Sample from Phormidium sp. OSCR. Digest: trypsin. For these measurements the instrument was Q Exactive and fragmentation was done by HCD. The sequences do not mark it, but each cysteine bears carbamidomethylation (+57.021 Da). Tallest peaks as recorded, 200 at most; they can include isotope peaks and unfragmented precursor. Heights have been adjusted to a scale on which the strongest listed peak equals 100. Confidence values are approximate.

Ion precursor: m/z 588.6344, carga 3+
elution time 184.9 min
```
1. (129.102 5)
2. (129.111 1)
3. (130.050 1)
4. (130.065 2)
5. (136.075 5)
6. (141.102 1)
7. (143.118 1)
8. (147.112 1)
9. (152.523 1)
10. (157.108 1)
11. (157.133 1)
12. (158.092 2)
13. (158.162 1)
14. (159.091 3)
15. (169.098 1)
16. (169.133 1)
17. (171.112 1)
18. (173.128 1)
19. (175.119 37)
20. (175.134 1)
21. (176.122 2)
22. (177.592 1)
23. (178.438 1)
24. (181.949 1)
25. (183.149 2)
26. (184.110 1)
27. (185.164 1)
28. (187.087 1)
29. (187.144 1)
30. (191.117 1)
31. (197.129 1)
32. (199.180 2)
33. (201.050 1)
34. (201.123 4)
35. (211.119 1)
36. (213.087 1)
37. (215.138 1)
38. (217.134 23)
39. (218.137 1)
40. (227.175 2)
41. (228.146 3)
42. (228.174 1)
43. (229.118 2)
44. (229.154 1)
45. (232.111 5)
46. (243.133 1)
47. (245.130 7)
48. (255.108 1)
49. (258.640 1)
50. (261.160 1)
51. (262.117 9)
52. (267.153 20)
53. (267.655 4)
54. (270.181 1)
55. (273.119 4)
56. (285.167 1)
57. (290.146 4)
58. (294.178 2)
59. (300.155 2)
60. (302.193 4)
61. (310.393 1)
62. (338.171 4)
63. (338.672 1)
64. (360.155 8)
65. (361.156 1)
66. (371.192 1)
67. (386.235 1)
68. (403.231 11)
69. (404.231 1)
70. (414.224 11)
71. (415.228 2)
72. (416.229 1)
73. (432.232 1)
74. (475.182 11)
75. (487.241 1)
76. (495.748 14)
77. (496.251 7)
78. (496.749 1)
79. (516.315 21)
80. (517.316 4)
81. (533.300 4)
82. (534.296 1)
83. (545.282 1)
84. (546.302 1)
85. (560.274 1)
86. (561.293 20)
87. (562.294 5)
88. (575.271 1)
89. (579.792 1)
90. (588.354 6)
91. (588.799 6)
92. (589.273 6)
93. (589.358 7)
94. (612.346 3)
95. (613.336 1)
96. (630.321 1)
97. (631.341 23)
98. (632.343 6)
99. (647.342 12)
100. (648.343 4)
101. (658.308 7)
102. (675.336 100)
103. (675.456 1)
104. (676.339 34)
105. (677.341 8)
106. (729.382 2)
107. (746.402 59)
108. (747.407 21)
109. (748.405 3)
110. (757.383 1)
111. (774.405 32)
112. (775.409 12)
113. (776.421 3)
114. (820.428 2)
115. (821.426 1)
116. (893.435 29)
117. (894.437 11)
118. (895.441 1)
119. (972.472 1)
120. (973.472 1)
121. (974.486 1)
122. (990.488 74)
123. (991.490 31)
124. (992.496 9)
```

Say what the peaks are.
b5 675.336
y8 990.488
y1 175.119
b5 13C 676.339
b6 774.405
y8 13C 991.490
y7 893.435
PF-CO internal 217.134
y5 631.341
y4 516.315
b4 561.293
y8^2 495.748
b6 13C 775.409
a5 647.342
b3 414.224
PFDD internal 475.182
y7 13C 894.437
y3 403.231
FN internal 262.117
y8 13C2 992.496
b5 13C2 677.341
PFD internal 360.155
b5-NH3 658.308
y8^2 13C 496.251
PF internal 245.130
y5 13C 632.343
b4 13C 562.294
y2 290.146
y4 13C 517.316
DI-CO internal 201.123
a4 533.300
a5 13C 648.343
y2-NH3 273.119
b5^2 338.171
immonium W 159.091
b2 228.146
y1 13C 176.122
DI internal 229.118
II-CO internal 199.180
II internal 227.175
y1-NH3 158.092
b3 13C 415.228
y1-H2O 157.108
PF-CO internal 13C 218.137
y3 13C 404.231
b6-NH3 757.383
VP-CO internal 169.133
y7 13C2 895.441
VP internal 197.129
b2-NH3 211.119
b5^2 13C 338.672
y5-H2O 613.336
y8^2 13C2 496.749
y8-H2O 972.472
PFD internal 13C 361.156
y9^2 545.282
b3 13C2 416.229
a1 129.111

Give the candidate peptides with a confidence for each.
RAWFNVPFDDIIDR (0.99)

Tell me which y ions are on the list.
y1, y2, y3, y4, y5, y7, y8 and y9.

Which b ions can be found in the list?
b2, b3, b4, b5 and b6.